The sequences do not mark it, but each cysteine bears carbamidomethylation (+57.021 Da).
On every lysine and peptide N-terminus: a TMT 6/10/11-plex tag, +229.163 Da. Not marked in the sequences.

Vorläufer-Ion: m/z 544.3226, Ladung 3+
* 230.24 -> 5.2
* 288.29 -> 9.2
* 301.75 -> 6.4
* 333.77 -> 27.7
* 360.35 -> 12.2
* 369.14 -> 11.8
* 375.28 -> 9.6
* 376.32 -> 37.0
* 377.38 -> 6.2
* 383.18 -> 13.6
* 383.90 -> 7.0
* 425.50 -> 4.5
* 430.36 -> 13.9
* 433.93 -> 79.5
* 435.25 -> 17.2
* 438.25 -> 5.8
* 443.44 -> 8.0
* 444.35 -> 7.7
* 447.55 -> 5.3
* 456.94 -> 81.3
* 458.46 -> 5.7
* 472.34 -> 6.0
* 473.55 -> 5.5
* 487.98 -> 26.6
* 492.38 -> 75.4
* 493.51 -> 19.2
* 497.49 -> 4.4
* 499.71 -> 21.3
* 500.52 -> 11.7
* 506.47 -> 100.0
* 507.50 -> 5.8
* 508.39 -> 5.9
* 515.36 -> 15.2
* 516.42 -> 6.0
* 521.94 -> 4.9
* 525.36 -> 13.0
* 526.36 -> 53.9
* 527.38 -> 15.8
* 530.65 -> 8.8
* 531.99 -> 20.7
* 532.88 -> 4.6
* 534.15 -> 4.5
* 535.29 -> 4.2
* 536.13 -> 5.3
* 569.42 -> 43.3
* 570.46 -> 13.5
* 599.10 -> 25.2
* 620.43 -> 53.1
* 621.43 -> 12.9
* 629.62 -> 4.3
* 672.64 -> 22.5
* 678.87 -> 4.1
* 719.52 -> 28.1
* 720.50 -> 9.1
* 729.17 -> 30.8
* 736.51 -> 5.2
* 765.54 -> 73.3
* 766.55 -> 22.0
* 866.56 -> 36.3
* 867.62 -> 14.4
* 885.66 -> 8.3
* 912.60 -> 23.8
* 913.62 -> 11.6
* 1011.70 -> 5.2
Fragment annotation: 288.29 y2 +IR; 435.25 y3 +F; 492.38 y4 +G; 620.43 y5 +Q; 719.52 y6 +V; 360.35 y6++; 866.56 y7 +F; 433.93 y7++; 531.99 y9++ +PV; 569.42 b3 +LPE; 333.77 b4++ +P; 765.54 b5 +V; 912.60 b6 +F; 456.94 b6++; 1011.70 b7 +V; 506.47 b7++; 599.10 b9++ +QG; 672.64 b10++ +F; 729.17 b11++ +I; 497.49 b7-H2O++; 493.51 y4 13C; 621.43 y5 13C; 720.50 y6 13C; 766.55 b5 13C; 867.62 y7 13C; 913.62 b6 13C
Ranked matches:
#1 LPEPVFVQGFIR [99%]
Matched intensity: 68% | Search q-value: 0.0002 | From protein: Transcriptional regulator, XRE family (Synpcc7942_1056, Q31PD3) | Protein's organism: Synechococcus elongatus | Order not fixed by the main ion series: L1-E3

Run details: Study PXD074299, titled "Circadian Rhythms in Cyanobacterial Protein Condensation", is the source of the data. This one is from Synechococcus elongatus PCC 7942 = FACHB-805. Recorded for this sample: strain: PCC 7942; time: dusk; extract: insoluble pellet fraction. Protease used: trypsin. The spectra come from Orbitrap Fusion Lumos, and fragmentation was by CID. The fragment scans are low resolution (about ±0.5 m/z).